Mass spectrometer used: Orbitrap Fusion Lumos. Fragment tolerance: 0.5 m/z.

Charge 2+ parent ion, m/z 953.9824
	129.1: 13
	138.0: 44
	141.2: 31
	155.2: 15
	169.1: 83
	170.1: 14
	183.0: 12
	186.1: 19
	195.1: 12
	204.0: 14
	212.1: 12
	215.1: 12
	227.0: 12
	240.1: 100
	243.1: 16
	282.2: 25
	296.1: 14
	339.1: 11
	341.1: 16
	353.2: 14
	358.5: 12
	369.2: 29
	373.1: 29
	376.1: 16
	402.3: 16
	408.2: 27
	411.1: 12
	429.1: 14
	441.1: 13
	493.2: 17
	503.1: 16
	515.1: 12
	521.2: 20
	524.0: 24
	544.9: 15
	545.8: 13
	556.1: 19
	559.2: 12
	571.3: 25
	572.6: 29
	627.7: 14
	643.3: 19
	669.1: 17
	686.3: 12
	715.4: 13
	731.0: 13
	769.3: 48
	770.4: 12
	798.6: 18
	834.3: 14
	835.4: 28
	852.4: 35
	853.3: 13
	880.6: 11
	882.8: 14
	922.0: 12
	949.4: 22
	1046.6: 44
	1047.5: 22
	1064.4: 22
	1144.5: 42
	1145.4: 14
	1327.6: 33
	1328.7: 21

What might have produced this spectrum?
EIPAAPALPPT[Phospho]PTPTPEK 85% / EIPAAPALPPTPT[Phospho]PTPEK 10%

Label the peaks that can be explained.
129.1  y1-H2O
215.1  a2
243.1  b2
373.1  y3
411.1  b4
571.3  y5
769.3  y7
770.4  y7 M+1
852.4  y8-H3PO4
853.3  y8-H3PO4 M+1
1046.6  y10-H3PO4
1047.5  y9
1144.5  y10
1145.4  y10 M+1
1327.6  y13-H3PO4
1328.7  y12

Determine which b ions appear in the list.
b2 and b4.

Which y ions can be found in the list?
y3, y5, y7, y9, y10 and y12.

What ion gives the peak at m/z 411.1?
Ion: b4. m/z: 411.1. Corresponds to the first 4 residues (EIPA), charge 1+.

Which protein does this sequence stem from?
Protein PRRC2A (Prrc2a, Q7TSC1), residues 525 to 542.